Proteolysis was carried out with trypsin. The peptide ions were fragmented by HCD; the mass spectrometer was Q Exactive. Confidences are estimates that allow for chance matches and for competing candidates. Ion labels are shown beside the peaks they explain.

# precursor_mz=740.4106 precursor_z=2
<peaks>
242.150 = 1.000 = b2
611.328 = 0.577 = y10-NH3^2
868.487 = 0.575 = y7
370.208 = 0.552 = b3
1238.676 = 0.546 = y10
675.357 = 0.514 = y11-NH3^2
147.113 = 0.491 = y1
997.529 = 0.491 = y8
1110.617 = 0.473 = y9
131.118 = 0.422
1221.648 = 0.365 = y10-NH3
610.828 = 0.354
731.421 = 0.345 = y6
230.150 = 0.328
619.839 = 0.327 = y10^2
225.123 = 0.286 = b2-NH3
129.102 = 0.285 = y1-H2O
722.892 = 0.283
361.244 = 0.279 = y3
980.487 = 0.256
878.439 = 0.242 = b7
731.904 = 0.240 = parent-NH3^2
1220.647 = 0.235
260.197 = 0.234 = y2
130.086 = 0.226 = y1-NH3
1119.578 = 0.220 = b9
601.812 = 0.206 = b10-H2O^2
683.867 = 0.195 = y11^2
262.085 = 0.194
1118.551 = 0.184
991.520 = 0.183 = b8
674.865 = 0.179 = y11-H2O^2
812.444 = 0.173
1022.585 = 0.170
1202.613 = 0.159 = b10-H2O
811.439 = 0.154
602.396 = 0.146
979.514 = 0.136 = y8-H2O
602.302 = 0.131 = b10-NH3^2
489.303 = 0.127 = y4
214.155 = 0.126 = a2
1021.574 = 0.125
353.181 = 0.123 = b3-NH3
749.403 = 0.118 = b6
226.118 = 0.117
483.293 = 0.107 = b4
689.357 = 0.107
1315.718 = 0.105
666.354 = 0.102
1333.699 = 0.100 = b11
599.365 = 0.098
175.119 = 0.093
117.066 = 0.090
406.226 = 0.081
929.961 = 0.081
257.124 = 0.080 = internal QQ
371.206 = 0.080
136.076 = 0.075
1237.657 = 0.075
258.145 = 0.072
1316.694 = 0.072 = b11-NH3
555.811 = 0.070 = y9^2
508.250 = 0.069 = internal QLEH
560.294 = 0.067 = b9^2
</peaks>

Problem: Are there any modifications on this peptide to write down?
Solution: Negative.

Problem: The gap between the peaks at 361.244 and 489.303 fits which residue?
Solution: With a residue mass of 128.059, glutamine (Q) matches the gap of 128.059.

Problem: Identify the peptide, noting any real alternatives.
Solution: LQQLEHELQTLK (confidence 99%)

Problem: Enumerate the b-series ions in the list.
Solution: b2, b3, b4, b6, b7, b8, b9 and b11.